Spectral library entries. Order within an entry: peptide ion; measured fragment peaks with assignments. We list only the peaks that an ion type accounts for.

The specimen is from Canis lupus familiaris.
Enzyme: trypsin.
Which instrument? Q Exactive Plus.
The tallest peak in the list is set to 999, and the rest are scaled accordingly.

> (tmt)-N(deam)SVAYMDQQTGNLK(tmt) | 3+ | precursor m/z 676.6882
(101.0713,174) "Imm-Q"
(104.0532,278) "Imm-M"
(136.0756,681) "Imm-Y"
(216.0983,62) "DQ-CO internal"
(230.1143,54) "QT internal"
(230.1701,999) "cleaved tag"
(244.0923,150) "DQ internal"
(247.0751,63) "MD internal"
(345.1967,343) "b1"
(376.2754,753) "y1"
(432.2280,74) "b2"
(489.3587,227) "y2"
(503.3054,52) "a3"
(531.2966,242) "b3"
(574.3419,62) "a4"
(602.3337,593) "b4"
(643.4015,53) "y4-NH3"
(660.4238,370) "y4"
(737.4030,141) "a5"
(761.4745,299) "y5"
(765.3973,519) "b5"
(896.4358,163) "b6"
(1011.4631,177) "b7"
Posterior probability: 99%